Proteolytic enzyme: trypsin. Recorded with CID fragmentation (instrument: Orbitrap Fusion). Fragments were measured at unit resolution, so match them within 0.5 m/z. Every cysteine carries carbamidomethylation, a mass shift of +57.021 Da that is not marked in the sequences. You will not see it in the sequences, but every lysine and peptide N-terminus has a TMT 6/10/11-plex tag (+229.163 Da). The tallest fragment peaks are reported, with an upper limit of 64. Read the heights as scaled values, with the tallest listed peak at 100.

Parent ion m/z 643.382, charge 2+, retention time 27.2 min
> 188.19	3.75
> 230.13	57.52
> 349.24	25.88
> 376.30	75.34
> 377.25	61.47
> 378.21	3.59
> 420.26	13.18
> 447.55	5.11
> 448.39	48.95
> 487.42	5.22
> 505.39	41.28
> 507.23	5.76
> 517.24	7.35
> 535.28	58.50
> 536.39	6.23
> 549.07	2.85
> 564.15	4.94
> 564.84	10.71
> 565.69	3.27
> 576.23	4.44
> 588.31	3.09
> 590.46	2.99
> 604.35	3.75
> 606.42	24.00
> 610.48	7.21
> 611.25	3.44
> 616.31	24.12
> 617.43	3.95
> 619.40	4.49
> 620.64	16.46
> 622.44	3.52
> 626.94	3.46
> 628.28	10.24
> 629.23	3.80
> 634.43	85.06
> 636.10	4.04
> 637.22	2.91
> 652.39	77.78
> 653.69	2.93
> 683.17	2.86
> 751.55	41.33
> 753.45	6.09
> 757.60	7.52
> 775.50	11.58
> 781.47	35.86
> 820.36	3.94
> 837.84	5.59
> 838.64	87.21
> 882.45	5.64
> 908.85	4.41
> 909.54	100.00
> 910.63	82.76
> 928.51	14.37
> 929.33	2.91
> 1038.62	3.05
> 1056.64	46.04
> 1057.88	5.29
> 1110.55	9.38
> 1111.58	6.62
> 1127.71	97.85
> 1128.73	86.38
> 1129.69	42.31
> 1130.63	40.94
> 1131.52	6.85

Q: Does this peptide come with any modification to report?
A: No modifications to list.

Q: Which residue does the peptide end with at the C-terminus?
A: Lysine (K)

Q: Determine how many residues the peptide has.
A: Number of residues: 7.

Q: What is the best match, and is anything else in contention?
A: FASVFEK
Confidence: firm
Next best: none close

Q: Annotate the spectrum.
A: 349.24 a1 | 376.30 y1 | 448.39 b2 | 487.42 y2-H2O | 505.39 y2 | 517.24 b3-H2O | 535.28 b3 | 536.39 b3+i | 606.42 a4 | 616.31 b4-H2O | 617.43 b4-H2O+i | 652.39 y3 | 751.55 y4 | 753.45 a5 | 781.47 b5 | 838.64 y5 | 909.54 y6

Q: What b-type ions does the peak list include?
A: b2, b3 and b5.

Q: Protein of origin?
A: Actin-related protein 2/3 complex subunit 2 (ARPC2, O15144), residues 121 to 127.

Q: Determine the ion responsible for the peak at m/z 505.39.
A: m/z 505.39 is identified as y2, representing the last 2 residues (EK), charge 1+.